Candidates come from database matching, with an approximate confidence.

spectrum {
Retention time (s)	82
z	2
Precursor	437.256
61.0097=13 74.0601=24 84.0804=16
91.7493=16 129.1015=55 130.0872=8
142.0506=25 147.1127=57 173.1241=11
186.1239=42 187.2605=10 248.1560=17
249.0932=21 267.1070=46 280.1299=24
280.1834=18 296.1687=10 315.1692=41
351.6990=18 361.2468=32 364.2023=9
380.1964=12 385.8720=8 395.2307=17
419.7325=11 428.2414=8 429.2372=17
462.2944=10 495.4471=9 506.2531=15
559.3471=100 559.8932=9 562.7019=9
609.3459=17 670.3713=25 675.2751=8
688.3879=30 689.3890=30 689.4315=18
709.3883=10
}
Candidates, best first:
1. GKEPTLTK - confident
Mods: none; Formula: C38H68N10O13; Calculated monoisotopic mass: 872.4967 Da
Fragment assignments: 147.1127 [y_1]; 248.1560 [y_2]; 361.2468 [y_3]; 462.2944 [y_4]; 559.3471 [y_5]; 688.3879 [y_6]; 186.1239 [b_2]; 315.1692 [b_3]; 364.2023 [b_7 2+]; 129.1015 [y_1-H2O]; 130.0872 [y_1-NH3]; 670.3713 [y_6-H2O]; 709.3883 [b_7-H2O]; 74.0601 [imm T]; 84.0804 [imm K-NH3]

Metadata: Sampled organism(s): Equus caballus. The sample: material: spermatozoa; method: reversed-phase UHPLC, positive ESI, Q-TOF, auto MS/MS, label-free. Enzyme used for proteolysis: trypsin. These are CID spectra.